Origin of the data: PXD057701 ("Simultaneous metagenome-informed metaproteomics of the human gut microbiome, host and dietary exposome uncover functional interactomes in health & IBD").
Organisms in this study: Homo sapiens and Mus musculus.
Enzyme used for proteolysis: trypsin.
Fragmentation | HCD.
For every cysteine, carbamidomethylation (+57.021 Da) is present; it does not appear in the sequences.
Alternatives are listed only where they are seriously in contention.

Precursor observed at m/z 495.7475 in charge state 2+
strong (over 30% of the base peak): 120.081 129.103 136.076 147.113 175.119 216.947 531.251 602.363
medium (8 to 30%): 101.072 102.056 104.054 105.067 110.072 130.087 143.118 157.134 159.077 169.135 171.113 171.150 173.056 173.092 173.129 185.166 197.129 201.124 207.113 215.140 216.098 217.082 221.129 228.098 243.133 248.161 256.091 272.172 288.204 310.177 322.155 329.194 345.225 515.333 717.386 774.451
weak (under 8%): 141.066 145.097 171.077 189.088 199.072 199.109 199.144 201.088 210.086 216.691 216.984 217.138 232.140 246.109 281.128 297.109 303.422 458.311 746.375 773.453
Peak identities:
y1 +R	175.119
y3 +AV	345.225
y4 +L	458.311
y5 +G	515.333
y6 +S	602.363
y7 +D	717.386
b2 +DG	173.056
b3-18	256.091
a3	246.109
Peptide call: DGTDSGLAVR
P(correct): 0.99
Next best: -
Molecular formula: C39H67N13O17
Calculated monoisotopic mass: 989.4778 Da
Precursor error: +2.7 ppm
Share of listed intensity explained: 19%
Bonds covered: 7 of 9
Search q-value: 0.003
Protein match: Scavenger receptor cysteine-rich domain-containing protein DMBT1 (Dmbt1, Q60997)
Taxon: Mus musculus
Observed mass: 989.480 Da
Order not shown by the fragments: D1-G2, A8-V9